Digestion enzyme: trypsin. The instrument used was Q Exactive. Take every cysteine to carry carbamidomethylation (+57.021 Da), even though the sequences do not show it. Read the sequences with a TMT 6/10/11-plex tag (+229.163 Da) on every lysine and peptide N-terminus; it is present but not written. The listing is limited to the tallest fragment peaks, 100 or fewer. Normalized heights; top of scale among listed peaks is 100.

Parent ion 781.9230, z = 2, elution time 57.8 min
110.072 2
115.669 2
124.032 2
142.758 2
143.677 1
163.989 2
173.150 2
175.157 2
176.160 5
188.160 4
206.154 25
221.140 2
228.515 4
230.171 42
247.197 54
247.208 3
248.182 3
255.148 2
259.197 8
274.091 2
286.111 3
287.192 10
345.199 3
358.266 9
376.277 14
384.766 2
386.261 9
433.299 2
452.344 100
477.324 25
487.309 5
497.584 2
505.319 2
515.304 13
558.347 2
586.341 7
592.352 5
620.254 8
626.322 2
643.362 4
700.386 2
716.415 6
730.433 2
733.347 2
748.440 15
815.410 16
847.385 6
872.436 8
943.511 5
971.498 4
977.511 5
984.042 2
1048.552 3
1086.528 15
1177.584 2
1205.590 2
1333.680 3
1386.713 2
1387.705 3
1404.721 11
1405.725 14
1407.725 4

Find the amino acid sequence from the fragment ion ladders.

Neutral precursor mass: 1561.831 Da, from m/z 781.9230 at charge 2+.

y ladder as read from the C-terminus, with water plus a proton (19.018) as the base:
y1 376.277: +357.259 = K(+229.16)
y2 477.324: +101.047 = T
y3 592.352: +115.028 = D
y(n) 748.440: +156.088 = possibly R, or G + V
y(n) 977.511: +229.071 = possibly D + N
y(n) 1048.552: +71.041 = A
y(n) 1177.584: +129.032 = E
From the last y ion up to MH+: 385.25 = possibly R, or G + V, after taking off the terminal +229.16

b-ion series, N-terminus onward, starting at 1.007 (a proton):
b1 287.192: +286.185 = G with the terminal +229.16
b2 386.261: +99.069 = V
b3 515.304: +129.043 = E
b4 586.341: +71.037 = A
b5 643.362: +57.021 = G
b6 700.386: +57.024 = G
b7 815.410: +115.024 = D
b8 872.436: +57.026 = G
b9 971.498: +99.062 = V
b10 1086.528: +115.030 = D
The gap from the last b ion to the whole peptide (MH+, less water) is 458.30, which corresponds to possibly K(+229.16) + T

Assigned peptide GVEAGGDGVDTK, theoretical mass 1561.835 Da.

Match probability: 99%
Ion assignments: 230.171 (tag ion) | 477.324 (y2) | 815.410 (b7) | 748.440 (y5) | 1086.528 (b10) | 376.277 (y1) | 515.304 (b3) | 287.192 (b1) | 386.261 (b2) | 358.266 (a2) | 259.197 (a1) | 872.436 (b8) | 586.341 (b4) | 977.511 (y8) | 592.352 (y3) | 487.309 (a3) | 943.511 (a9) | 971.498 (b9) | 643.362 (b5) | 1048.552 (y9) | 1177.584 (y10) | 558.347 (a4) | 700.386 (b6) | 730.433 (y5-H2O)